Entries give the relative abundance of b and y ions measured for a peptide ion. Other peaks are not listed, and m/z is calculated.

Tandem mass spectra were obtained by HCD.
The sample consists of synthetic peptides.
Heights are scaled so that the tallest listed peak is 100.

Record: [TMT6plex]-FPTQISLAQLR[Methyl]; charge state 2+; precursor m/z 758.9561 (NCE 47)
189.135 100 y_1
302.219 12 y_2
377.239 95 b_1
430.277 5 y_3
474.291 5 b_2
501.314 9 y_4
575.339 17 b_3
614.398 6 y_5
701.430 13 y_6
703.398 43 b_4
814.515 7 y_7
816.482 9 b_5
903.514 10 b_6
942.573 4 y_8
1016.598 3 b_7
1043.621 4 y_9
1140.674 10 y_10

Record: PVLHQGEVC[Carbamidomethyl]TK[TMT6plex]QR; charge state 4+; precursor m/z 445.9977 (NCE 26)
175.119 21 y_1
197.128 8 b_2
224.139 7 b_4++
288.169 18 b_5++
303.178 4 y_2
316.679 6 b_6++
381.201 9 b_7++
381.245 5 y_4++
430.735 12 b_8++
445.573 51 y_9+++
447.271 20 b_4
461.261 35 y_5++
491.259 48 y_10+++
510.795 40 y_6++
528.954 52 y_11+++
561.977 52 y_12+++
575.316 21 y_7++
603.827 100 y_8++
667.856 60 y_9++
736.385 8 y_10++

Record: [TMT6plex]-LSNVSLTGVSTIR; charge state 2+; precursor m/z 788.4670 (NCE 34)
175.119 93 y_1
288.203 11 y_2
343.254 100 b_1
389.251 5 y_3
430.286 34 b_2
476.283 12 y_4
544.329 46 b_3
632.373 17 y_6
643.398 39 b_4
730.430 37 b_5
733.420 16 y_7
843.514 23 b_6
846.504 13 y_8
933.536 32 y_9
944.561 13 b_7
1001.583 24 b_8
1032.605 9 y_10
1100.651 6 b_9
1146.648 7 y_11
1233.680 26 y_12
1401.815 9 b_12

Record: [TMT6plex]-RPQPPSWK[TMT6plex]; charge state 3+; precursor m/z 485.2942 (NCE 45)
193.639 19 b_1++
242.166 17 b_2++
306.195 32 b_3++
325.197 2 y_3++
354.721 44 b_4++
373.724 10 y_4++
376.276 99 y_1
386.271 42 b_1
403.248 17 b_5++
422.250 16 y_5++
446.764 14 b_6++
483.324 100 b_2
539.803 2 b_7++
562.355 64 y_2
611.383 31 b_3
649.387 93 y_3
708.435 3 b_4
746.440 72 y_4
805.488 3 b_5
843.493 32 y_5
892.520 10 b_6
1068.604 6 y_7
1078.599 2 b_7

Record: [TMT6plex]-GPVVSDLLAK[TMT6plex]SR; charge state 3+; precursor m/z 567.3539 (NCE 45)
175.119 46 y_1
262.151 14 y_2
287.192 67 b_1
310.208 3 y_3++
345.727 8 y_4++
384.244 10 b_2
402.269 9 y_5++
458.811 81 y_6++
483.313 100 b_3
559.840 3 y_8++
582.381 31 b_4
609.374 5 y_9++
619.409 6 y_3
658.909 3 y_10++
669.413 9 b_5
690.446 17 y_4
707.435 8 y_11++
719.955 2 b_10++
763.471 7 b_11++
784.440 82 b_6
803.530 13 y_5
897.524 12 b_7
916.614 13 y_6
1010.608 4 b_8
1031.641 6 y_7
1081.646 2 b_9
1118.673 16 y_8
1217.741 10 y_9
1316.810 3 y_10

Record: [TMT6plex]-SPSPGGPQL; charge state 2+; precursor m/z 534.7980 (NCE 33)
132.102 2 y_1
260.160 2 y_2
317.202 8 b_1
357.213 20 y_3
414.235 6 y_4
501.287 44 b_3
568.309 9 y_6
655.361 27 b_5
712.383 100 b_6
937.494 5 b_8

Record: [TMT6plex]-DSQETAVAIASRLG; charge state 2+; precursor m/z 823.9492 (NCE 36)
189.123 8 y_2
345.197 100 b_1
503.294 22 y_5
560.288 26 b_3
616.378 13 y_6
687.415 29 y_7
689.330 37 b_4
729.891 41 b_12++
790.378 33 b_5
857.520 17 y_9
861.415 61 b_6
958.568 37 y_10
960.484 35 b_7
1031.521 53 b_8
1087.611 16 y_11
1144.605 23 b_9
1215.669 13 y_12
1302.701 53 y_13

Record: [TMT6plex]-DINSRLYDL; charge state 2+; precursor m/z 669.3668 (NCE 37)
132.102 3 y_1
247.129 10 y_2
345.197 28 b_1
408.232 28 b_5++
458.281 14 b_2
464.774 7 b_6++
546.306 14 b_7++
572.324 17 b_3
603.819 100 b_8++
659.356 10 b_4
766.409 3 y_6
880.452 10 y_7
993.536 21 y_8

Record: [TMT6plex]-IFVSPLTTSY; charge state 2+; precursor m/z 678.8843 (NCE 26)
182.081 18 y_1
269.113 43 y_2
343.254 13 b_1
370.161 16 y_3
471.209 9 y_4
490.323 8 b_2
589.391 25 b_3
676.423 100 b_4
681.345 11 y_6
886.560 89 b_6
987.608 71 b_7
1088.655 25 b_8
1175.687 6 b_9